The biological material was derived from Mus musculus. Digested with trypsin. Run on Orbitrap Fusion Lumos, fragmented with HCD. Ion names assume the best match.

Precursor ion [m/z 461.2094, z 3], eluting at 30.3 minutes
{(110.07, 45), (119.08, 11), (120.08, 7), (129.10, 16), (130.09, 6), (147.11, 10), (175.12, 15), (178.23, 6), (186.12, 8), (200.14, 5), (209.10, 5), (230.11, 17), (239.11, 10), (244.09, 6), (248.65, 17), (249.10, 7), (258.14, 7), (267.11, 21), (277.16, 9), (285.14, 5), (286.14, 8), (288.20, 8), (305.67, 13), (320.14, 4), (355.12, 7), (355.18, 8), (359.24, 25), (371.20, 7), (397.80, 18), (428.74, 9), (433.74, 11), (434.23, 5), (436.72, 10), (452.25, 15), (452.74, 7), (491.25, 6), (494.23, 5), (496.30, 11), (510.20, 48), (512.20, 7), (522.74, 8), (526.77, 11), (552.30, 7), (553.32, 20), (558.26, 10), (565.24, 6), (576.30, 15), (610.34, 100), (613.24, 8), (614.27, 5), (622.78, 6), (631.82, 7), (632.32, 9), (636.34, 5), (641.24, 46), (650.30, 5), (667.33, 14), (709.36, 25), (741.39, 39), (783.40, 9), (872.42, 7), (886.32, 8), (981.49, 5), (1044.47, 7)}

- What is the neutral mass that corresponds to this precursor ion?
  Computed: 1380.606 Da. Method: (m/z − 1.00728) × 3.

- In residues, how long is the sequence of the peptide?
  Residue count: 13.

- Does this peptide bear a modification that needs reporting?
  The answer is no.

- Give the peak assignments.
  * 175.12 = y1
* 288.20 = y2
* 359.24 = y3
* 496.30 = y4
* 248.65 = y4^2+
* 553.32 = y5
* 277.16 = y5^2+
* 610.34 = y6
* 305.67 = y6^2+
* 741.39 = y7
* 371.20 = y7^2+
* 872.42 = y8
* 436.72 = y8^2+
* 494.23 = y9^2+
* 1044.47 = y10
* 522.74 = y10^2+
* 558.26 = y11^2+
* 622.78 = y12^2+
* 267.11 = b2
* 510.20 = b5
* 641.24 = b6
* 886.32 = b9
* 512.20 = b10^2+
* 614.27 = y12-17^2+
* 249.10 = b2-18
* 320.14 = b3-18
* 239.11 = a2
* 613.24 = a6
* 209.10 = internal HA
* 244.09 = internal AGD
* 110.07 = immonium H

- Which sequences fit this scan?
  HEAGDMMGGHAIR
Reliability: high, 99%

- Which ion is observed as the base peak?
  It is y6 at m/z 610.34: the last 6 residues (GGHAIR), charge 1+.